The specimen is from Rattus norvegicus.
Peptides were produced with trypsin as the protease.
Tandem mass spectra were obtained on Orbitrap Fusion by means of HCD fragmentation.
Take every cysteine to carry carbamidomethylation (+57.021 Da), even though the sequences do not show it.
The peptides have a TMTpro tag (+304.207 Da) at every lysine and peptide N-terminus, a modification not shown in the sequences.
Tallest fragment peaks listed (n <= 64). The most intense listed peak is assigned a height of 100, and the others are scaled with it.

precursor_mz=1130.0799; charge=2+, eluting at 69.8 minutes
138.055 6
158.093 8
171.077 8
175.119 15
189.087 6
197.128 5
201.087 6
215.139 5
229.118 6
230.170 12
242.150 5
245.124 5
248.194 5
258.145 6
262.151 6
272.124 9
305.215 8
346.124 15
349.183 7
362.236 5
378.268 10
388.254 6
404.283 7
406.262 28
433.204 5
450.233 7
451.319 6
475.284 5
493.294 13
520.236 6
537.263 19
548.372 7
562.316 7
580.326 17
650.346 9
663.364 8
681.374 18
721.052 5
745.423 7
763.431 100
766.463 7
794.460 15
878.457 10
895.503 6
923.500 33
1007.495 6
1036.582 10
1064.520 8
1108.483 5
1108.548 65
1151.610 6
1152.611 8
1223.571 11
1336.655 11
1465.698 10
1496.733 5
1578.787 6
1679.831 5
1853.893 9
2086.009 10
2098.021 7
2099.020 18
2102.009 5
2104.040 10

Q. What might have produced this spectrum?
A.
1. TSSTLEIDTEDLISTSSR | 0.99

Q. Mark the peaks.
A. 763.431 (y7), 1108.548 (y10), 923.500 (b6), 406.262 (b1), 537.263 (y5), 681.374 (b4), 580.326 (b3), 346.124 (DTE internal), 175.119 (y1), 794.460 (b5), 493.294 (b2), 1223.571 (y11), 1336.655 (y12), 878.457 (y8), 378.268 (a1), 1465.698 (y13), 1036.582 (b7), 1853.893 (y17), 650.346 (y6), 663.364 (b4-H2O), 1152.611 (b8+i), 158.093 (y1-NH3), 305.215 (tag ion), 171.077 (ST-H2O internal), 745.423 (y7-H2O), 349.183 (y3), 562.316 (b3-H2O), 450.233 (y4), 766.463 (a5), 1151.610 (b8), 229.118 (ID internal), 262.151 (y2), 1578.787 (y14), 520.236 (y5-NH3), 1007.495 (y9), 189.087 (ST internal), 895.503 (a6), 197.128 (TL-H2O internal), 433.204 (y4-NH3), 245.124 (y2-NH3), 1679.831 (y15), 1496.733 (b11), 475.284 (b2-H2O), 215.139 (TL internal)

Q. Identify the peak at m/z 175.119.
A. The ion observed at m/z 175.119 is y1. It represents the last residue (R), charge 1+.

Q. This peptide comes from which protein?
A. HECT-type E3 ubiquitin transferase (Hecw2, D4ADD3), residues 388 to 405.

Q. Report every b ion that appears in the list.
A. b1, b2, b3, b4, b5, b6, b7, b8 and b11.